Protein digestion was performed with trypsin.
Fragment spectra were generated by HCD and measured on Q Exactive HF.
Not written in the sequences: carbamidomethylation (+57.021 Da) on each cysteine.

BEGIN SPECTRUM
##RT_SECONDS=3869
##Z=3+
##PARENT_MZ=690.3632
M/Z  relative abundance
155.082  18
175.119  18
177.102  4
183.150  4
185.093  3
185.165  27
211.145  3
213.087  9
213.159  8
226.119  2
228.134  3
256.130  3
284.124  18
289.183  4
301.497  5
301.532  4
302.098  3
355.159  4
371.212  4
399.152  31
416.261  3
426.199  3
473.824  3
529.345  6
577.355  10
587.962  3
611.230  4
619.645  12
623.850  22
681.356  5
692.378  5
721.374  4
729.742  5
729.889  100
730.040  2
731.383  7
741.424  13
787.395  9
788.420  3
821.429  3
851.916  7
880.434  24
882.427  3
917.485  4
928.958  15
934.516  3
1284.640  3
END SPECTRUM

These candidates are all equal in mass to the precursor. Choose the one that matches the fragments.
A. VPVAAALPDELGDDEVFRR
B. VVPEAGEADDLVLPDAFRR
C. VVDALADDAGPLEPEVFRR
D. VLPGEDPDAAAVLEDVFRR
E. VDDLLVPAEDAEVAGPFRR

VLPGEDPDAAAVLEDVFRR, option D. Ion types: b and y; matched: 5 for A, 2 for B, 3 for C, 14 for D and 1 for E.

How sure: firm, 99%
Fragment matches: int. PG at 155.082; y1 at 175.119; int. LP-CO at 183.150; int. DP-CO at 185.093; a2 at 185.165; int. LP at 211.145; int. DP at 213.087; b2 at 213.159; int. PGE at 284.124; y4^2 at 289.183; int. GED at 302.098; int. PDAA at 355.159; int. PGED at 399.152; int. PDAAA at 426.199; y4 at 577.355; int. PGEDPD at 611.230; y17^3 at 619.645; y11^2 at 623.850; y12^2 at 681.356; y5 at 692.378; y13-NH3^2 at 721.374; y13^2 at 729.889; y14^2 at 787.395; y6 at 821.429; y15^2 at 851.916; y16^2 at 880.434; y7-NH3 at 917.485; y17^2 at 928.958; y7 at 934.516